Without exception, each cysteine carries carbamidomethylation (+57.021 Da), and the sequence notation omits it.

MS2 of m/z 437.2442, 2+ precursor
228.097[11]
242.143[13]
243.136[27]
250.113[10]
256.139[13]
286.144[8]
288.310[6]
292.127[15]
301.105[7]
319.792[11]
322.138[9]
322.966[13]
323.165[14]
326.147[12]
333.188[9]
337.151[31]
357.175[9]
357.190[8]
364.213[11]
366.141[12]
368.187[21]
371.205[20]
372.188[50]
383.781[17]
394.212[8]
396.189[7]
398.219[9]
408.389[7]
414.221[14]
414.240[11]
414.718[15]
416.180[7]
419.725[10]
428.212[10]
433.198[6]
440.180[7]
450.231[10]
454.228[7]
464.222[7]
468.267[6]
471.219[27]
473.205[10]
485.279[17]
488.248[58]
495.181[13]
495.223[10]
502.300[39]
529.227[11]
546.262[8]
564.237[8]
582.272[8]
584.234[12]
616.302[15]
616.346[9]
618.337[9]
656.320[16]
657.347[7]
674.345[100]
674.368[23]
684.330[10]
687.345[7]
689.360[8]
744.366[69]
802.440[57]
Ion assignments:
- 674.345: y6
- 802.440: y7
- 372.188: b4
- 502.300: y4
- 471.219: int. DLQN
- 243.136: b5++
- 371.205: y3-H2O
- 485.279: b5
- 357.175: int. DLQ
Candidate sequences:
1) AKGDLQNK (confidence 0.85)
Mods: none
Formula: C36H64N12O13
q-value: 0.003
Protein: UPF0337 protein CC_0938 (CC_0938, Q9A9N8)
Organism: Caulobacter vibrioides
Measured neutral mass: 872.474 Da
Another precursor seems to contribute: KGAQPTDR [z=2] - y4 488.248, y5 616.302, y6 687.345, y7 744.366

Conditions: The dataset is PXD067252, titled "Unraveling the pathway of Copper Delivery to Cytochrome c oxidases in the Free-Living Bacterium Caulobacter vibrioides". The sample was obtained from Caulobacter vibrioides NA1000. Conditions of this sample: strain: NA1000; material: whole cells. Proteins were proteolysed with trypsin. Acquisition instrument: timsTOF Pro.